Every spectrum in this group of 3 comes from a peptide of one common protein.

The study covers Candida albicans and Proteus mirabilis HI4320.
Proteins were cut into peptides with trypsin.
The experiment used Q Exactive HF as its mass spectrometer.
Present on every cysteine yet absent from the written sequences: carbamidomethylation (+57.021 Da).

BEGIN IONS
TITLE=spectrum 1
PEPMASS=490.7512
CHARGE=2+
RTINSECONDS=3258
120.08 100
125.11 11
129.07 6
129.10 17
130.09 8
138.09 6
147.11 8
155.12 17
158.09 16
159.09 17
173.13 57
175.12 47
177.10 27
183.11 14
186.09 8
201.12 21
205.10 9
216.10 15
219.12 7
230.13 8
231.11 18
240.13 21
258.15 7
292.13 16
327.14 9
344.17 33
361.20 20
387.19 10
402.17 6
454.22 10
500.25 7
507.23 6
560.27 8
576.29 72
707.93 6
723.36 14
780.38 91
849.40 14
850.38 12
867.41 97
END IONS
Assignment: LSGFSQWR, almost certain, 99%
Annotated peaks:
mz,ion
120.08,imm. F
158.09,y(1)-NH3
159.09,imm. W
173.13,a(2)
175.12,y(1)
177.10,int(GF-CO)
183.11,b(2)-H2O
201.12,b(2)
205.10,int(GF)
216.10,int(SQ)
240.13,b(3)-H2O
258.15,b(3)
292.13,int(SGF)
344.17,y(2)-NH3
361.20,y(2)
576.29,y(4)
723.36,y(5)
780.38,y(6)
849.40,y(7)-H2O
850.38,y(7)-NH3
867.41,y(7)

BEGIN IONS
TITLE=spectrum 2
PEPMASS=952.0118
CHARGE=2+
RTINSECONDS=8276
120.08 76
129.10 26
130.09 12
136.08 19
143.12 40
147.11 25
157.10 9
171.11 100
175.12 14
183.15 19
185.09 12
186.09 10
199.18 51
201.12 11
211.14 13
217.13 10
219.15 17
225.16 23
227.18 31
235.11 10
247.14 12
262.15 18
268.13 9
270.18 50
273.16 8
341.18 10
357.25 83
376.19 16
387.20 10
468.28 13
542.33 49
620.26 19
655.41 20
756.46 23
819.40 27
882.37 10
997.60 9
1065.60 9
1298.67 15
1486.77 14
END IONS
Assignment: VAVFSTGDELQTIGQPLK, almost certain, 99%
Annotated peaks:
mz,ion
120.08,imm. F
129.10,y(1)-H2O
130.09,y(1)-NH3
143.12,a(2)
147.11,y(1)
171.11,b(2)
183.15,int(PL-CO)
186.09,int(GQ)
211.14,int(PL)
219.15,int(VF-CO)
235.11,int(FS)
247.14,int(VF)
270.18,b(3)
357.25,y(3)
468.28,y(4)-NH3
542.33,y(5)
655.41,y(6)
756.46,y(7)
997.60,y(9)
1486.77,y(14)

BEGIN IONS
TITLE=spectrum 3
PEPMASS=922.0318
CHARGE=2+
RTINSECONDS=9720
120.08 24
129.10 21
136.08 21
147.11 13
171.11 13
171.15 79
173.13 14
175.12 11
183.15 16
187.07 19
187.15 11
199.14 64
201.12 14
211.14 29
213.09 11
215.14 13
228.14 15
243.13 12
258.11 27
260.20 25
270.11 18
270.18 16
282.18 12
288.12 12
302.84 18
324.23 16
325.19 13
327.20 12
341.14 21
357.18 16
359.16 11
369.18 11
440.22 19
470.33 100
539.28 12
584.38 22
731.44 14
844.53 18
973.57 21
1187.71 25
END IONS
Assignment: VVAGETVTIELFNPLLK, almost certain, 99%
Annotated peaks:
mz,ion
120.08,imm. F
129.10,y(1)-H2O
147.11,y(1)
171.11,int(VA)
171.15,a(2)
173.13,int(TV-CO)
183.15,int(PL-CO)
187.07,int(GE)
187.15,int(TI-CO)
199.14,b(2)
201.12,int(TV)
211.14,int(PL)
215.14,int(TI)
228.14,int(VAG)
243.13,int(IE)
258.11,int(AGE)
260.20,y(2)
270.11,int(GET-H2O)
270.18,b(3)
288.12,int(GET)
324.23,int(PLL)
325.19,int(NPL)
327.20,b(4)
357.18,int(VAGE)
359.16,int(AGET)
470.33,y(4)
539.28,b(6)-H2O
584.38,y(5)
731.44,y(6)
844.53,y(7)
973.57,y(8)
1187.71,y(10)

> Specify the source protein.
Molybdopterin molybdenumtransferase (moeA, B4ESX7, Proteus mirabilis).

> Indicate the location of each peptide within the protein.
VAVFSTGDELQTIGQPLK (182-199), LSGFSQWR (321-328), VVAGETVTIELFNPLLK (395-411).

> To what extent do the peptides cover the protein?
Of 413 residues, they cover 43 (10%).